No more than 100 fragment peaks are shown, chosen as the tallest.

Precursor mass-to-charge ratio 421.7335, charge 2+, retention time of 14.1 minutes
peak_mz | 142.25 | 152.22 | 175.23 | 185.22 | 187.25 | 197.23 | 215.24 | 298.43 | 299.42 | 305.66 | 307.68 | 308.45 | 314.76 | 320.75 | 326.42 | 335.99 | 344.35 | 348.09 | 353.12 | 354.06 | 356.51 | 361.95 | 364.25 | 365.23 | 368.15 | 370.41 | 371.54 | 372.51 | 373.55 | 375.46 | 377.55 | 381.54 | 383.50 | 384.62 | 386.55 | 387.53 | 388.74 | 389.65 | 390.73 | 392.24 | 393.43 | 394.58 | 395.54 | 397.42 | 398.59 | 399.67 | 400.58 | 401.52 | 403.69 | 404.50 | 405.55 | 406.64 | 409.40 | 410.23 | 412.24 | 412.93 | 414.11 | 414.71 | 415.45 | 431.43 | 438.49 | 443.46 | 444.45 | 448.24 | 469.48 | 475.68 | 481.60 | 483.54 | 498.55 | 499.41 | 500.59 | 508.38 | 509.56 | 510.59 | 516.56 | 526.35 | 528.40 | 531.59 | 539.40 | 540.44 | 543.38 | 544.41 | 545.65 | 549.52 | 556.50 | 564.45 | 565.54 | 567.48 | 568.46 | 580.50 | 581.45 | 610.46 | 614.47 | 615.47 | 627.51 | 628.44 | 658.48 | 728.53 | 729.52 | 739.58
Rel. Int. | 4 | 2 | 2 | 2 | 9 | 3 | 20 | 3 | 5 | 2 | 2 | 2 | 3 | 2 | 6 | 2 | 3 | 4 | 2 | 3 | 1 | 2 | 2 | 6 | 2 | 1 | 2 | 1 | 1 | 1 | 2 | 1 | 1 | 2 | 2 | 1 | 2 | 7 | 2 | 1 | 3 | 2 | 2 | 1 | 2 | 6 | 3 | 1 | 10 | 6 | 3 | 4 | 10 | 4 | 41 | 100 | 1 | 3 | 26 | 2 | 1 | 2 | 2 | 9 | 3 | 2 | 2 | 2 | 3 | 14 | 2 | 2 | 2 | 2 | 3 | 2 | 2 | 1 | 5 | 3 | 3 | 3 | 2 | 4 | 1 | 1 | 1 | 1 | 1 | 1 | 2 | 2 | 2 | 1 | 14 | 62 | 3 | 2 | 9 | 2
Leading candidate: LTESINR[+10.0083], firm, 99%
Modifications: a heavy SILAC label on R7
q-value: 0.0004
Source protein: DNA replication licensing factor MCM3 (MCM3, P25205)
Residues: 768-774
Protein's organism: Homo sapiens
Order not fixed by the main ion series: none
Assignments: y1+ (185.22); y2+ (299.42); y3+ (412.24); y4+ (499.41); y5+ (628.44); y6+ (729.52); b2+ (215.24); b3+ (344.35); b5+ (544.41); b6+ (658.48); b2-H2O+ (197.23); b5-H2O+ (526.35); a2+ (187.25); prec-H2O++ (412.93); y4+ iso1 (500.59)

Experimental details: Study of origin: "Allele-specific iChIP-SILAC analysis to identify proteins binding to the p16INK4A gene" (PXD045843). In terms of species, the sample is from Homo sapiens. The digesting enzyme was trypsin. Recorded with CID fragmentation (instrument: LTQ Orbitrap Velos). Fragment tolerance: 0.5 m/z.